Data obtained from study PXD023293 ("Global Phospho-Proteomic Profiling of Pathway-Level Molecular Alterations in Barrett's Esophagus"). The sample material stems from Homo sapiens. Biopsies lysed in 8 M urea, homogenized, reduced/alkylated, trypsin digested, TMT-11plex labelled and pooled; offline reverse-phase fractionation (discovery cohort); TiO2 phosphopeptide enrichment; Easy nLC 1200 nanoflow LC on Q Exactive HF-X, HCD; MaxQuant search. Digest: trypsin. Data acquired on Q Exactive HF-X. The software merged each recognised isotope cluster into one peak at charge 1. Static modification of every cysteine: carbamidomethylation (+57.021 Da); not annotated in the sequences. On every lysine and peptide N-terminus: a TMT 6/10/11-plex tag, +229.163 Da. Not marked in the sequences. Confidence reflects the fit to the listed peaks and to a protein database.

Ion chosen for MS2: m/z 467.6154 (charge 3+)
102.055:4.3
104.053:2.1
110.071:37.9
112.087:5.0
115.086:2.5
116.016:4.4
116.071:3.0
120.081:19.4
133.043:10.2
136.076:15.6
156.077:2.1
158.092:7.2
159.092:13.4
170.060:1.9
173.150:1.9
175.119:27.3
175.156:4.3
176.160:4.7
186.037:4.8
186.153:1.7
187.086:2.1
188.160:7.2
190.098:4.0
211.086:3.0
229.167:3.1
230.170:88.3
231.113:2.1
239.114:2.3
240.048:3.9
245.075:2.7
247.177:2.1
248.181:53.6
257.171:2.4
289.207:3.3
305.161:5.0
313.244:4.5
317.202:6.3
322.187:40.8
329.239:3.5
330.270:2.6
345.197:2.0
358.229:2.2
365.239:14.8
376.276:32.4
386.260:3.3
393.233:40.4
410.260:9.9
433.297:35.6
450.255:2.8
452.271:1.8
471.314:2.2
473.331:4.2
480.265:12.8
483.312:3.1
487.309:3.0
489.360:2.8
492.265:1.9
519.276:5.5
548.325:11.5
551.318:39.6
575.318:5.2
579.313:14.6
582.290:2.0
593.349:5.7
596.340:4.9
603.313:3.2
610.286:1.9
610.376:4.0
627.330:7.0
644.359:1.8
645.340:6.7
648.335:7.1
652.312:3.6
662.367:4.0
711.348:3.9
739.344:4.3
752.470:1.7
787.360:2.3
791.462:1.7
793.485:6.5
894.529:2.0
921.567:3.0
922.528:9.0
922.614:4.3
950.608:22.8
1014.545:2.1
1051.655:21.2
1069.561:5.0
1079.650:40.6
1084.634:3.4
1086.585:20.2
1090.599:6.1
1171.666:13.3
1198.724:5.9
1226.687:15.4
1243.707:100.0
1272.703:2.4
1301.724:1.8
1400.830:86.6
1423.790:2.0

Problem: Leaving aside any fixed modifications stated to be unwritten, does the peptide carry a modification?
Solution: No modifications to list.

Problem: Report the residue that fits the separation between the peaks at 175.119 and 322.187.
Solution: Measured gap 147.068 versus residue mass 147.068: a match to phenylalanine (F).

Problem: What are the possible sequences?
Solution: SYLKEFR
Est. probability: 0.99

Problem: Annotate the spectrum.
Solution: 175.12 [y(1)]; 322.19 [y(2)]; 921.57 [y(5)]; 1084.63 [y(6)]; 317.20 [b(1)]; 480.27 [b(2)]; 593.35 [b(3)]; 950.61 [b(4)]; 1079.65 [b(5)]; 158.09 [y(1)-NH3]; 305.16 [y(2)-NH3]; 791.46 [y(4)-NH3]; 289.21 [a(1)]; 452.27 [a(2)]; 922.61 [a(4)]; 1051.66 [a(5)]; 1400.83 [prec]; 102.06 [imm E]; 112.09 [imm R-NH3]; 120.08 [imm F]; 136.08 [imm Y]; 230.17 [tag ion]